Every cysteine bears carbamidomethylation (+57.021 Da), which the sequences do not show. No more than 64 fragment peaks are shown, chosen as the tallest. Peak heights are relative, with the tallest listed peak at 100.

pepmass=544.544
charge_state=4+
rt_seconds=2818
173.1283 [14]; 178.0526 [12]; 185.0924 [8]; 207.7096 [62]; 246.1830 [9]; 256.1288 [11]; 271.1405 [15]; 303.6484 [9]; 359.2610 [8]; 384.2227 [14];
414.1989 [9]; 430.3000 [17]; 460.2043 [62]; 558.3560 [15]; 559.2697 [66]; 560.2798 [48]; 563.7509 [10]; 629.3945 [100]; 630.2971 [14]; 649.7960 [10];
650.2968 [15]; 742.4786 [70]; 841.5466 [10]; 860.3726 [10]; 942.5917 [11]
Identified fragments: 246.1830 is y2; 359.2610 is y3; 430.3000 is y4; 558.3560 is y5; 629.3945 is y6; 742.4786 is y7; 841.5466 is y8; 942.5917 is y9; 460.2043 is b4; 559.2697 is b5; 271.1405 is internal AQA; 384.2227 is internal LAQA
Leading candidate: KTDDVAGDGTTTATVLAQALVK [high, 99%]
Modified residues: none
Molecular formula: C92H159N25O35
Calculated mass: 2174.1430 Da
Bonds covered: 10 of 21
Organism: Amycolatopsis mediterranei
Residues the ladder does not order: K1-D4, A6-A13, V21-K22

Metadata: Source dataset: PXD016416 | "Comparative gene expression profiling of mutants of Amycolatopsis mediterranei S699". The sample was prepared from Amycolatopsis mediterranei S699. Sample conditions: material: cells. Enzymatic digestion was performed using trypsin. These spectra were measured on Q Exactive.